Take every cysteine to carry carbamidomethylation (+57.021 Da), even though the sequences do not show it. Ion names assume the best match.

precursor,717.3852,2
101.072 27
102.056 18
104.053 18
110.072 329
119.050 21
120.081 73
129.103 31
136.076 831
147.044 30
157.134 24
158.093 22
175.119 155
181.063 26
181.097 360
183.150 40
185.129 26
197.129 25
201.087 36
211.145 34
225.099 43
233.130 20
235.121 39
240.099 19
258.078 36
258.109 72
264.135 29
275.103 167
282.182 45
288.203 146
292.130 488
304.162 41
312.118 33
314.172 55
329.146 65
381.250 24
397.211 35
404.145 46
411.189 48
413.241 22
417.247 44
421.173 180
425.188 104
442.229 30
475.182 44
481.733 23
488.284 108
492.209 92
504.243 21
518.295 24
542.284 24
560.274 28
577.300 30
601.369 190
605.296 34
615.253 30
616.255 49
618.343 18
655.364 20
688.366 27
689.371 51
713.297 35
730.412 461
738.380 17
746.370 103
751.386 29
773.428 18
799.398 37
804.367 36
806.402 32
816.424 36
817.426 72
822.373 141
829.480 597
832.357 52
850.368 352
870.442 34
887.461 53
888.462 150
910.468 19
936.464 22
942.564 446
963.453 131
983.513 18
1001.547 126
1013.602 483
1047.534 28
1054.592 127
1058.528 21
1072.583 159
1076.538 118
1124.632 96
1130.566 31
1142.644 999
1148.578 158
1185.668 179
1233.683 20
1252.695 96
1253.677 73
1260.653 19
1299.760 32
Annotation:
101.072,imm Q
102.056,imm E
136.076,imm Y
157.134,internal AL-CO
158.093,y1-NH3
175.119,y1
185.129,internal AL
201.087,internal EA
240.099,internal QE-H2O
258.109,internal QE
264.135,a2
275.103,b2-NH3
288.203,y2
292.130,b2
314.172,internal EAL
329.146,internal QEA
404.145,b3-NH3
413.241,internal EALV
417.247,y3
421.173,b3
442.229,internal QEAL
475.182,b4-NH3
488.284,y4
492.209,b4
577.300,a5
601.369,y5
605.296,b5
730.412,y6
829.480,y7
942.564,y8
1013.602,y9
1124.632,y10-H2O
1142.644,y10
1252.695,y11-H2O
1253.677,y11-NH3
Best match: YQEALVELAELR
Probability: 0.99
Runners-up: n/a
Modifications: none | Chemical formula: C64H104N16O21 | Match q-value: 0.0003 | Order taken from the database: Y1-Q2

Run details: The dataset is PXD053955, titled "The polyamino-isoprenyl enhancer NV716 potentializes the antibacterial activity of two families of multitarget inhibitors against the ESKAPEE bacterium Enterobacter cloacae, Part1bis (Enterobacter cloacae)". In terms of species, the sample is from Enterobacter cloacae. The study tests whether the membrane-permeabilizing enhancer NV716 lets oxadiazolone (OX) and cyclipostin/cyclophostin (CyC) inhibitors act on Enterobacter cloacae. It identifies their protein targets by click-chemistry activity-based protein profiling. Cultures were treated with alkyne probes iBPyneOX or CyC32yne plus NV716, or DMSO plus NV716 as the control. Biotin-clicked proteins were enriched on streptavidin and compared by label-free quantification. Proteins were proteolysed with trypsin. Instrument used: Q Exactive Plus. Fragments with a clear isotope pattern were recalculated as singly charged ions.